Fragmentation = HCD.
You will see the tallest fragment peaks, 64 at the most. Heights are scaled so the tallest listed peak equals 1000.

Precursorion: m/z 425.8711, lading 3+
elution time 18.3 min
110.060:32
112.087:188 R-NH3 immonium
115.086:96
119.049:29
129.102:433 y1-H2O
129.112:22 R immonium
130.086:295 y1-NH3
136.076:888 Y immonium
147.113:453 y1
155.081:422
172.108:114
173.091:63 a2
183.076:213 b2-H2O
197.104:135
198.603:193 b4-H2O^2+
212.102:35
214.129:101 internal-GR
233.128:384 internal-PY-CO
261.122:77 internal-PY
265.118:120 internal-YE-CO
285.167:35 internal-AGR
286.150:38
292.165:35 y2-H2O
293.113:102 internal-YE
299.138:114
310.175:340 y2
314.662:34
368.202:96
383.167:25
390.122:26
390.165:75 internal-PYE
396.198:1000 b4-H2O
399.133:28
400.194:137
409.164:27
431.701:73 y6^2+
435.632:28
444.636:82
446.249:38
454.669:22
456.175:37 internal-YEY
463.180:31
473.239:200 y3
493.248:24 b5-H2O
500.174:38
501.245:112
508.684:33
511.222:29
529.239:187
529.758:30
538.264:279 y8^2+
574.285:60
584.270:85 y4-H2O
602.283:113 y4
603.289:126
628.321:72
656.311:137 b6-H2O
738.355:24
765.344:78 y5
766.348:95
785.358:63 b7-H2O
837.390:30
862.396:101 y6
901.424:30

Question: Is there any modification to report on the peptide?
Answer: No.

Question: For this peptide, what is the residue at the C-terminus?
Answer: K = lysine.

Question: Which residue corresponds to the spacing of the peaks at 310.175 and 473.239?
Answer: The match is tyrosine (Y): gap 163.064, residue mass 163.063.

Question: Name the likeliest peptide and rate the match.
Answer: EAGRPYEYYK
How sure: 99%

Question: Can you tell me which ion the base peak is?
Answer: m/z 396.198 is b4-H2O: the first 4 residues (EAGR), charge 1+ after loss of water.

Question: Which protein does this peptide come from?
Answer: Ephrin-B1 (EFNB1, P98172), residues 68 to 77.